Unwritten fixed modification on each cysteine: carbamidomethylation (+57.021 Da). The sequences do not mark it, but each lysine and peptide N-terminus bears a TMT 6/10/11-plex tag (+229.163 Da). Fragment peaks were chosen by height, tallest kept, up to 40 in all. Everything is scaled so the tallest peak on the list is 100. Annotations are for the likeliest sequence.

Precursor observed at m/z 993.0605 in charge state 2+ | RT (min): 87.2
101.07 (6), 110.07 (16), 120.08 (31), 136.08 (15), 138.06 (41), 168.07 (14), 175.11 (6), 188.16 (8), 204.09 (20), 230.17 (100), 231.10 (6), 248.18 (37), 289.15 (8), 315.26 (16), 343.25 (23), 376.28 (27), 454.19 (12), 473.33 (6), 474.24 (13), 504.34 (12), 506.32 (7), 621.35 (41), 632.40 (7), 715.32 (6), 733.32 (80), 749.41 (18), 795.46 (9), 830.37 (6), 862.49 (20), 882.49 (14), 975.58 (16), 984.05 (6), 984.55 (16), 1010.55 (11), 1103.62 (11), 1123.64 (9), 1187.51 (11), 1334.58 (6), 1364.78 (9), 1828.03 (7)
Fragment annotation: [(376.28, "y1"), (504.34, "y2"), (632.40, "y3"), (795.46, "y4"), (882.49, "y5"), (1010.55, "y6"), (1123.64, "y7"), (1364.78, "y9"), (343.25, "b1"), (506.32, "b2"), (621.35, "b3"), (749.41, "b4"), (862.49, "b5"), (975.58, "b6"), (1103.62, "b7"), (315.26, "a1"), (984.05, "parent-H2O^2"), (984.55, "parent-NH3^2"), (101.07, "Imm-Q"), (136.08, "Imm-Y"), (230.17, "tag ion")]
Sequences that fit:
- LYDQLLQSYQQK (confident)
Mods: only the fixed ones; Precursor mass error: +1.5 ppm; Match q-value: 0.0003; Protein match: Clusterin (CLU, P17697); Position in protein: 332-343; Protein's organism: Bos taurus; Residues whose order the peaks leave open: none

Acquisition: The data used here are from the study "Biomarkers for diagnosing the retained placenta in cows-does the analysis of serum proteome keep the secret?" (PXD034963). The sample was prepared from Bos taurus. Enzymatic digestion was performed using trypsin. Instrument of acquisition: Q Exactive.